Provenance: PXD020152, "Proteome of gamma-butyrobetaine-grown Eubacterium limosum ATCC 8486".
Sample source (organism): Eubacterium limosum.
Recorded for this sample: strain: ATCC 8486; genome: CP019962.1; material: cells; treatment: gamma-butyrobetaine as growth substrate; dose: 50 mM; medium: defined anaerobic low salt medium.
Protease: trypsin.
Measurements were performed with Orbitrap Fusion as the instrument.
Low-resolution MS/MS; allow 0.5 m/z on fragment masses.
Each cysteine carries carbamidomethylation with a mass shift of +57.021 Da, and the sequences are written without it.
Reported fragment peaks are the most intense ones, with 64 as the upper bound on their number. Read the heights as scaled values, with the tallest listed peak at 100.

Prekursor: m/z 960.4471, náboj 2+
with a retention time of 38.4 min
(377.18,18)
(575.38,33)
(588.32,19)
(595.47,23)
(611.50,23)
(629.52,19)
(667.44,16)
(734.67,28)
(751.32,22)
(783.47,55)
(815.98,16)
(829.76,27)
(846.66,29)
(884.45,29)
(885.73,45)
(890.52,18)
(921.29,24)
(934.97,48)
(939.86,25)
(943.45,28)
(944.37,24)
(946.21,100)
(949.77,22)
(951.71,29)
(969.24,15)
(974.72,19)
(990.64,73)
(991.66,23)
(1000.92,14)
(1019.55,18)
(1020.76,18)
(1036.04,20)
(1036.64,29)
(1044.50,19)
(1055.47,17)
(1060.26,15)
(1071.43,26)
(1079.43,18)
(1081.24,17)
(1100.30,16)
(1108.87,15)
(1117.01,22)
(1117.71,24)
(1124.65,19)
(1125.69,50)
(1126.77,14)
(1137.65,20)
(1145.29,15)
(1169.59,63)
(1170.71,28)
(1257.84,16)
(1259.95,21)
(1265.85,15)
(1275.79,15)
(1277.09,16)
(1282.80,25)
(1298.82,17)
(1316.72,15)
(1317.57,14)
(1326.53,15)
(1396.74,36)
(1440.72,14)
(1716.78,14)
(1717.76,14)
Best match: DFNFNIDGLTGMDLYGK
Conf.: 0.99
Runners-up: nothing close
Formula: C86H126N20O28S
Precursor mass error: +1.3 ppm
Matched intensity: 29%
Cleavages seen: 10 of 16
Observed mass: 1918.880 Da
Residues the ladder does not order: D1-F2, D7-L9, G11-M12, L14-Y15, G16-K17
Fragment assignments: y11 (1169.59), y7 (783.47), y13 (1396.74), y8 (884.45), b9 (1036.64), p-H2O^2+ (951.71), y11 M+1 (1170.71), y15^2+ (829.76), y12 (1282.80), y5 (595.47), b6 (751.32), b10 (1137.65), b3 (377.18), b9-NH3 (1019.55), b13 (1440.72), b15 M+1 (1717.76), b15 (1716.78)